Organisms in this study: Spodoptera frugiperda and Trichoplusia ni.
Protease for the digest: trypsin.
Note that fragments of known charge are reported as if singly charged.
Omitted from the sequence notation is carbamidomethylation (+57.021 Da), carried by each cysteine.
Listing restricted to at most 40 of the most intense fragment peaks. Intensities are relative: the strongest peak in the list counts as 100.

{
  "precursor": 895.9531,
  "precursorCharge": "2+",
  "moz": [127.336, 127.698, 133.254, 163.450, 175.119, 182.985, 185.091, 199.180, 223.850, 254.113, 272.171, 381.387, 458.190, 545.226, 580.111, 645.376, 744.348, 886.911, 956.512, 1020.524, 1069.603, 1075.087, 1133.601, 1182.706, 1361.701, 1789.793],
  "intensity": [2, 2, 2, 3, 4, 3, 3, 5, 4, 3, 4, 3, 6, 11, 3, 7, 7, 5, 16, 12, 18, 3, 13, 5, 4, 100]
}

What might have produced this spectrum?
#1 SPSSADILEVM[Oxidation]PLYPR | 0.99

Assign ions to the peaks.
175.119 is y1, 272.171 is y2, 645.376 is y5, 1020.524 is y8, 1133.601 is y9, 1361.701 is y11, 185.091 is b2, 545.226 is b6, 1069.603 is y9-64, 254.113 is b3-18, 458.190 is internal PSSAD

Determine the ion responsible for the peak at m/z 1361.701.
m/z 1361.701: y11, the last 11 residues (DILEVMPLYPR), charge 1+.

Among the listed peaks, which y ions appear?
y1, y2, y5, y8, y9 and y11.